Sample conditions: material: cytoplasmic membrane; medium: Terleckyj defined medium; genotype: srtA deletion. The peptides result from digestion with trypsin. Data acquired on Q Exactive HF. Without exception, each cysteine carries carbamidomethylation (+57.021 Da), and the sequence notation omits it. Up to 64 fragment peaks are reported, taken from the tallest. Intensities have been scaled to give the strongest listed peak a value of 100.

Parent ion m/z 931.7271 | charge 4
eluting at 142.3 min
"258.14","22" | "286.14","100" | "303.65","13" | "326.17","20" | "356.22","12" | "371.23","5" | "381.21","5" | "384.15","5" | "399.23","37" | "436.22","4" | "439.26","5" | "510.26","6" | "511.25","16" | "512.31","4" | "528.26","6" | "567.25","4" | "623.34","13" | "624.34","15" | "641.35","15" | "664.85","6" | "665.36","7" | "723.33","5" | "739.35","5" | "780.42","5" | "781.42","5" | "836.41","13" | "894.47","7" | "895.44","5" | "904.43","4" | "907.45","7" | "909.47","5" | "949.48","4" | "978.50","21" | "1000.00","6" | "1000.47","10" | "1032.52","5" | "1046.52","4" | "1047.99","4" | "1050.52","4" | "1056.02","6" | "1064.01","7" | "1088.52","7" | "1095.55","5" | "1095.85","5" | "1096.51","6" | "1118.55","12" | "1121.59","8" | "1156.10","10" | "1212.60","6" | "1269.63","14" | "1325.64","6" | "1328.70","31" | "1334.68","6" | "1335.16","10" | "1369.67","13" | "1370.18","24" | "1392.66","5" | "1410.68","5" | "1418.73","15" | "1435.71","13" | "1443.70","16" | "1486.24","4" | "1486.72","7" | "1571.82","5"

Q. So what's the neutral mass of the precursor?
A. The value is 3722.879 Da, the product of (m/z − 1.00728) and 4.

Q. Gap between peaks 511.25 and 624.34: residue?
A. The gap amounts to 113.09; the matching residue is leucine or isoleucine (L/I) at residue mass 113.08.

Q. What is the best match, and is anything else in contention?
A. {"DGLILELTMAENLALQTYYKDPLSHNGVLNYSK": "very strong"}

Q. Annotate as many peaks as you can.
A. 511.25 [y4], 624.34 [y5], 780.42 [y7], 894.47 [y8], 1118.55 [y10], 1328.70 [y12], 664.85 [y12++], 1443.70 [y13], 1571.82 [y14], 949.48 [y16++], 1000.00 [y17++], 1064.01 [y18++], 1156.10 [y20++], 1269.63 [y22++], 1369.67 [y24++], 286.14 [b3], 399.23 [b4], 512.31 [b5], 641.35 [b6], 1325.64 [y23-NH3++], 381.21 [b4-H2O], 623.34 [b6-H2O], 258.14 [a3], 371.23 [a4], 326.17 [internal-DPL], 356.22 [internal-ILE], 781.42 [y7 isotope], 1370.18 [y24++ isotope]

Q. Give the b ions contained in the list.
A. b3, b4, b5 and b6.

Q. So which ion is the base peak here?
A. It is b3 at m/z 286.14: the first 3 residues (DGL), charge 1+.

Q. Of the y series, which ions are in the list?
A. y4, y5, y7, y8, y10, y12, y13, y14, y16, y17, y18, y20, y22 and y24.

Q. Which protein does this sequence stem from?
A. ABC transporter ATP-binding protein (IGS65_002670, A0AAX1K4I4), residues 345 to 377.